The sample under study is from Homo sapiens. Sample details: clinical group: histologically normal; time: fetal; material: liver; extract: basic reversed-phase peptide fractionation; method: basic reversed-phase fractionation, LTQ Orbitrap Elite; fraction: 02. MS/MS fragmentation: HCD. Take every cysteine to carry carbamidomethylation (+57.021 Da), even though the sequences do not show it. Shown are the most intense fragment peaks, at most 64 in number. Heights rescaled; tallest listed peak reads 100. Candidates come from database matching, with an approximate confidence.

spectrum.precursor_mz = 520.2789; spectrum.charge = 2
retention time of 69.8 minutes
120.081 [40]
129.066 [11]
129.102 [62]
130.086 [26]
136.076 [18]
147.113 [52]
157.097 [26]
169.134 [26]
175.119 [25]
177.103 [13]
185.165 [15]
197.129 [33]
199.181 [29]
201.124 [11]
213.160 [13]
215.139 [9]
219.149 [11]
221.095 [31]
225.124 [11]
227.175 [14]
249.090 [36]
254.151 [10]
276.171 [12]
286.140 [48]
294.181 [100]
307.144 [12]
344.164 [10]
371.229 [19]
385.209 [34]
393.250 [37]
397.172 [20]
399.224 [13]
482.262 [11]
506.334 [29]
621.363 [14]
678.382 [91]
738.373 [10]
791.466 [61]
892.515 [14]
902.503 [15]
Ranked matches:
1. M[Oxidation]TLGDIVFK, 99%
Modified residues: oxidation on M1; Calculated mass: 1038.5420 Da; Bonds covered: 8 of 8; Taxon: Homo sapiens; Neutral mass: 1038.543 Da; Residues the ladder does not order: none
Peak annotations:
immonium F	120.081
y1-H2O	129.102
y1-NH3	130.086
y1	147.113
internal-IV-CO	185.165
internal-TL-H2O	197.129
internal-IV	213.160
internal-TL	215.139
a2	221.095
b2	249.090
y2-H2O	276.171
internal-LGD	286.140
y2	294.181
b3-H2O	344.164
internal-GDIV	385.209
y3	393.250
internal-LGDI	399.224
y4	506.334
y5	621.363
y6	678.382
y7	791.466
y8	892.515